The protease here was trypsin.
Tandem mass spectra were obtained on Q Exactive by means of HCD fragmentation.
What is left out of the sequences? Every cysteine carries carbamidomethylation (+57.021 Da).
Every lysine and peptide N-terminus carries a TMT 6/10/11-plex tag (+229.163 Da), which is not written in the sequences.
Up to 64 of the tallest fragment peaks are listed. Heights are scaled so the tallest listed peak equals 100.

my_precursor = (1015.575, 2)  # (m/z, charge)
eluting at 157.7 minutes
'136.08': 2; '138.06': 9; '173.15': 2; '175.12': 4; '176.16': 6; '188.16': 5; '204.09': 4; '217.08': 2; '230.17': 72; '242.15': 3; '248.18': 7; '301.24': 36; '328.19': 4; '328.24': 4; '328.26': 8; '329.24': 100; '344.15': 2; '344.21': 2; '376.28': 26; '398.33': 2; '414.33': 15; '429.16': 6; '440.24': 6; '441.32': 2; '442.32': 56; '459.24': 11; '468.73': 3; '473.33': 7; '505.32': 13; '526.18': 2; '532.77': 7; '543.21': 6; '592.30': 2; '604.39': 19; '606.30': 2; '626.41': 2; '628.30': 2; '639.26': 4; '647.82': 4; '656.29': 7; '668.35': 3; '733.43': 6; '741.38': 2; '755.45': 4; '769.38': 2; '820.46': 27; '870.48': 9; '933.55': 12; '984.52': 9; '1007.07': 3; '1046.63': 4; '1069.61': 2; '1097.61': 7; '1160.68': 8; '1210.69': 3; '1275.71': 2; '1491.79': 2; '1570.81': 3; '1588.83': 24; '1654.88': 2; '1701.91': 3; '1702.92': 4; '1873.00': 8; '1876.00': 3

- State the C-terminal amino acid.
  Lysine, K.

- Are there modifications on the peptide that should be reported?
  No modifications to list.

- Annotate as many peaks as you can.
  y1 376.28; y2 505.32; y3 604.39; y4 733.43; y5 820.46; y6 933.55; y7 1046.63; y8 1160.68; y9 1275.71; y11 1491.79; y12 1588.83; y13 1701.91; b1 329.24; b2 442.32; b4 626.41; b5 755.45; b6 870.48; b7 984.52; b8 1097.61; b9 1210.69; b13 1654.88; y12-18 1570.81; a1 301.24; a2 414.33; a8 1069.61; p-17(2+) 1007.07; internal SE 217.08; internal PSED 429.16; internal PSEDN 543.21; internal PSEDNL 656.29; whole tag 230.17; y13 iso1 1702.92

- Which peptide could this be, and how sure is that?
  1) VIPSEDNLISEVEK	0.99

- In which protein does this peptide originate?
  Phosphatidate phosphatase LPIN2 (LPIN2, Q92539), residues 300 to 313.

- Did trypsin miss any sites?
  No missed cleavages.

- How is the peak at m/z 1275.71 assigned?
  m/z 1275.71 is y9: the last 9 residues (DNLISEVEK), charge 1+.